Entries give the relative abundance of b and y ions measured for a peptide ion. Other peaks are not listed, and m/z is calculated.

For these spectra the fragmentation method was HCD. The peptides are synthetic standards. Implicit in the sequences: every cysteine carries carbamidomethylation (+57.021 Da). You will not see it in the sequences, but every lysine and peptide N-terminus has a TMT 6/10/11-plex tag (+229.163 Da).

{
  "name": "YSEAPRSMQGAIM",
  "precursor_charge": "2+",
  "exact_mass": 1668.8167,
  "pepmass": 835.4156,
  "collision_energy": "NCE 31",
  "mz": [150.058, 263.142, 393.234, 467.253, 480.266, 510.769, 519.260, 576.289, 609.308, 640.319, 668.829, 680.345, 704.348, 760.890, 990.486, 1061.523, 1190.566, 1277.598, 1407.689],
  "y": [5, 14, 30, 9, 9, 3, 1, 8, 36, 16, 14, 30, 87, 100, 16, 22, 6, 17, 5],
  "annotation": ["y1", "y2", "b1", "b6++", "b2", "b7++", "y5", "b8++", "b3", "b9++", "b10++", "b4", "b11++", "b12++", "y9", "y10", "y11", "y12", "b11"]
}

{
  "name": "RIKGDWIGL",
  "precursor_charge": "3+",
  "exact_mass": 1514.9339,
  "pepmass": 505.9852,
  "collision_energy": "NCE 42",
  "mz": [132.102, 189.123, 193.639, 386.271, 457.321, 514.834, 607.874],
  "y": [16, 12, 2, 4, 4, 100, 11],
  "annotation": ["y1", "y2", "b1++", "b1", "b4++", "b5++", "b6++"]
}

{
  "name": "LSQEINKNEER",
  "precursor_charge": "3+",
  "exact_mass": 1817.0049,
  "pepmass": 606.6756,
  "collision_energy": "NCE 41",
  "mz": [175.119, 304.162, 343.254, 430.286, 433.204, 452.756, 509.778, 547.247, 558.345, 566.320, 630.841, 636.390, 687.387, 693.411, 694.870, 738.386, 757.933, 800.472, 822.454, 904.505, 914.514, 1018.548, 1131.632, 1260.675, 1475.765],
  "y": [100, 83, 39, 29, 7, 6, 7, 12, 40, 19, 6, 12, 76, 18, 6, 37, 20, 20, 29, 6, 14, 11, 8, 8, 6],
  "annotation": ["y1", "y2", "b1", "b2", "y3", "y5++", "y6++", "y4", "b3", "y7++", "y8++", "b7++", "b4", "b8++", "y9++", "y10++", "b9++", "b5", "b10++", "y5", "b6", "y6", "y7", "y8", "y10"]
}

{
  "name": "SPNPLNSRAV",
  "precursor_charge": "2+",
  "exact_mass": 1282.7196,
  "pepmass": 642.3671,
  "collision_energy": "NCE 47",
  "mz": [118.086, 189.123, 317.202, 345.224, 414.255, 432.257, 528.298, 546.299, 548.309, 625.351, 659.383, 738.435, 756.436, 852.478, 870.479, 939.510, 967.532],
  "y": [3, 4, 50, 6, 3, 9, 100, 9, 3, 5, 4, 8, 19, 4, 4, 2, 16],
  "annotation": ["y1", "y2", "b1", "y3", "b2", "y4", "b3", "y5", "b8++", "b4", "y6", "b5", "y7", "b6", "y8", "b7", "y9"]
}

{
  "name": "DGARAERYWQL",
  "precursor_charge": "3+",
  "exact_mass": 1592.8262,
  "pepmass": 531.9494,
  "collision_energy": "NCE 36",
  "mz": [132.102, 260.160, 315.182, 345.197, 402.219, 415.222, 473.256, 493.272, 625.325, 667.844, 765.404, 965.484],
  "y": [37, 11, 42, 58, 11, 21, 26, 11, 100, 42, 11, 16],
  "annotation": ["y1", "y2", "b4++", "b1", "b2", "b6++", "b3", "b7++", "y10++", "b9++", "y5", "y7"]
}

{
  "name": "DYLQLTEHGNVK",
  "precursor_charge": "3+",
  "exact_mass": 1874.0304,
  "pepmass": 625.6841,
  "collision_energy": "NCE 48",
  "mz": [345.197, 376.276, 392.237, 475.344, 508.260, 589.387, 621.345, 646.409, 749.403, 783.467, 862.487, 963.535, 1092.578],
  "y": [61, 42, 3, 19, 100, 12, 76, 36, 67, 6, 12, 4, 3],
  "annotation": ["b1", "y1", "y5++", "y2", "b2", "y3", "b3", "y4", "b4", "y5", "b5", "b6", "b7"]
}

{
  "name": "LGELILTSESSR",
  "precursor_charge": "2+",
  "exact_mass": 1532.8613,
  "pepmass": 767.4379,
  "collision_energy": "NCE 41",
  "mz": [175.119, 262.151, 343.254, 349.183, 400.276, 478.226, 529.318, 565.258, 642.402, 666.305, 755.486, 779.389, 868.570, 892.473, 969.618, 1005.557, 1056.650, 1134.600, 1185.693, 1191.622, 1272.725],
  "y": [54, 12, 40, 49, 20, 7, 90, 13, 100, 16, 81, 21, 26, 16, 8, 24, 3, 6, 3, 36, 1],
  "annotation": ["y1", "y2", "b1", "y3", "b2", "y4", "b3", "y5", "b4", "y6", "b5", "y7", "b6", "y8", "b7", "y9", "b8", "y10", "b9", "y11", "b10"]
}

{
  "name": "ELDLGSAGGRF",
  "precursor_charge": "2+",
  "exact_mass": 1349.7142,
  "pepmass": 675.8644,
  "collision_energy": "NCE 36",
  "mz": [166.086, 326.164, 359.213, 379.209, 436.230, 472.297, 507.267, 587.324, 651.321, 700.408, 757.429, 764.405, 844.461, 879.432, 915.498, 972.520, 992.516, 1029.541],
  "y": [12, 5, 48, 3, 5, 15, 5, 100, 16, 13, 17, 57, 25, 12, 10, 7, 10, 12],
  "annotation": ["y1", "y7++", "b1", "y3", "y4", "b2", "y5", "b3", "y7", "b4", "b5", "y8", "b6", "y9", "b7", "b8", "y10", "b9"]
}

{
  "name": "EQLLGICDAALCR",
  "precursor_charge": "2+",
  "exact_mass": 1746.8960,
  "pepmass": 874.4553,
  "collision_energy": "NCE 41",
  "mz": [175.119, 335.150, 353.171, 359.213, 448.234, 487.271, 519.271, 590.308, 600.355, 705.335, 713.440, 770.461, 865.365, 883.545, 978.450, 1035.471, 1043.576, 1148.555, 1158.603, 1229.640, 1261.639, 1300.677, 1389.698],
  "y": [47, 13, 3, 80, 6, 92, 9, 100, 54, 8, 33, 59, 9, 18, 4, 19, 2, 14, 17, 6, 5, 2, 5],
  "annotation": ["y1", "y2", "y6++", "b1", "y3", "b2", "y4", "y5", "b3", "y6", "b4", "b5", "y7", "b6", "y8", "y9", "b7", "y10", "b8", "b9", "y11", "b10", "y12"]
}

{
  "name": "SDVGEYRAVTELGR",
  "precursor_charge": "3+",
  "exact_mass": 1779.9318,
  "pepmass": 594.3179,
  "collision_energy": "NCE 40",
  "mz": [175.119, 232.140, 317.202, 345.224, 432.229, 451.264, 474.267, 518.767, 531.298, 532.796, 554.285, 575.315, 603.819, 625.828, 654.343, 674.383, 675.362, 717.362, 718.865, 732.876, 745.420, 775.407, 803.917, 880.425, 1193.627],
  "y": [46, 9, 8, 52, 75, 4, 12, 16, 23, 100, 6, 42, 7, 6, 11, 27, 64, 75, 50, 6, 46, 7, 15, 6, 1],
  "annotation": ["y1", "y2", "b1", "y3", "b2", "y8++", "y4", "b7++", "b3", "y9++", "b8++", "y5", "b9++", "y11++", "b10++", "y6", "y12++", "b5", "b11++", "y13++", "y7", "b12++", "b13++", "b6", "y10"]
}

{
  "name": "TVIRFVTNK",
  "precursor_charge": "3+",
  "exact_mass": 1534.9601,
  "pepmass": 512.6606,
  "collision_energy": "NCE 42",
  "mz": [331.218, 350.239, 376.276, 423.774, 430.286, 490.319, 497.306, 523.832, 543.370, 553.848, 580.853, 591.366, 603.382, 690.435, 837.503],
  "y": [34, 27, 40, 5, 88, 41, 3, 2, 30, 3, 4, 74, 5, 100, 14],
  "annotation": ["b1", "b4++", "y1", "b5++", "b2", "y2", "y6++", "b7++", "b3", "y7++", "b8++", "y3", "y8++", "y4", "y5"]
}

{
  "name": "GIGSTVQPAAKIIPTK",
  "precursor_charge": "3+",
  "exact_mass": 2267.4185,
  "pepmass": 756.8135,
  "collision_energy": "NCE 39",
  "mz": [287.192, 376.276, 400.276, 457.297, 477.323, 544.329, 574.376, 579.405, 614.923, 645.377, 687.460, 698.968, 734.948, 744.445, 762.997, 791.490, 800.544, 812.532, 848.032, 863.056, 872.504, 906.572, 935.082, 991.624, 1040.594, 1111.631, 1157.802, 1396.929],
  "y": [15, 24, 13, 6, 6, 8, 100, 9, 7, 18, 27, 29, 53, 20, 5, 34, 9, 2, 28, 2, 31, 1, 4, 1, 5, 3, 2, 3],
  "annotation": ["b1", "y1", "b2", "b3", "y2", "b4", "y3", "y6++", "y7++", "b5", "y4", "y9++", "b11++", "b6", "y10++", "b12++", "y5", "y11++", "b13++", "y12++", "b7", "y13++", "y14++", "y15++", "b9", "b10", "y6", "y9"]
}

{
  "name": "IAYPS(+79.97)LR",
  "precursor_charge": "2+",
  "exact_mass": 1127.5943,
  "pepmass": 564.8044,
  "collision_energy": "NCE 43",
  "mz": [175.119, 288.203, 343.254, 414.291, 577.355],
  "y": [87, 21, 57, 100, 72],
  "annotation": ["y1", "y2", "b1", "b2", "b3"]
}